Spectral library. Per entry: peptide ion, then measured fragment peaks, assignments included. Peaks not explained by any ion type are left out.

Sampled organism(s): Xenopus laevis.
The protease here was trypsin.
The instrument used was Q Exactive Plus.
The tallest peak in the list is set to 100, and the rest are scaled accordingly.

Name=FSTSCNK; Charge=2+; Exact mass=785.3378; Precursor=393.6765
84.081,18.3 (imm(K-17))
120.081,100.0 (imm(F))
129.102,4.5 (y1-18)
147.113,2.1 (y1)
261.159,2.2 (y2)
384.671,1.8 (prec-18^2)
385.164,4.8 (prec-17^2)
508.192,3.5 (b5-18)
526.194,12.1 (b5)
621.267,1.9 (y6-18)
639.282,2.7 (y6)
END
Estimated confidence: 0.85